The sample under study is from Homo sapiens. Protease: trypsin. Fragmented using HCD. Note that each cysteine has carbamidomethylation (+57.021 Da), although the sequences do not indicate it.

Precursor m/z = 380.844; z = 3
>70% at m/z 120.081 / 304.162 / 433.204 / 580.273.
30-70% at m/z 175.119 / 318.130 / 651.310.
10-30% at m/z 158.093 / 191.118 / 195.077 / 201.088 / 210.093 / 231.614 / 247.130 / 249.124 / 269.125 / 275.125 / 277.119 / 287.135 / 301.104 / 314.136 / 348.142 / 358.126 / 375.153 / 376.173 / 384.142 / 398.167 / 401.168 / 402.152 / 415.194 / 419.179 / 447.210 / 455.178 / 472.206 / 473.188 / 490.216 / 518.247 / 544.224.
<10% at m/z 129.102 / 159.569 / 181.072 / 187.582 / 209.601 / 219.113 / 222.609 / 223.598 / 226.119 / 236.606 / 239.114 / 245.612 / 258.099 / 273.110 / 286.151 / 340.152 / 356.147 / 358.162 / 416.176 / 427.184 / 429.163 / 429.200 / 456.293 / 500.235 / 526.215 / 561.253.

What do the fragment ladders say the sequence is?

The 3+ precursor at m/z 380.844 corresponds to a neutral mass of 1139.510 Da.

For the y series, read from the C-terminus and start from water plus a proton (19.018):
y1 175.119: +156.101 = R
y2 304.162: +129.043 = E
y3 433.204: +129.042 = E
y4 580.273: +147.069 = F
y5 651.310: +71.037 = A
End of the y ladder to MH+: 489.21 = an unassigned stretch

Start at 1.007 (a proton) and follow the b series from the N-terminus:
b1 181.072: +180.065 = H with the terminal +43.01
b2 318.130: +137.058 = H
b3 419.179: +101.049 = T
b4 490.216: +71.037 = A
b5 561.253: +71.037 = A

The matching peptide is (carb)-HHTAAFEER; 1139.511 Da is its calculated mass.

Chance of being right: 0.99
Ions assigned: 175.119 y1, 304.162 y2, 433.204 y3, 580.273 y4, 651.310 y5, 181.072 b1, 318.130 b2, 159.569 b2^2, 419.179 b3, 210.093 b3^2, 490.216 b4, 245.612 b4^2, 561.253 b5, 158.093 y1-17, 286.151 y2-18, 287.135 y2-17, 415.194 y3-18, 416.176 y3-17, 401.168 b3-18, 201.088 b3-18^2, 472.206 b4-18, 236.606 b4-18^2, 191.118 AF-28 internal, 219.113 AF internal, 239.114 HT internal, 249.124 FE-28 internal, 277.119 FE internal, 120.081 F immonium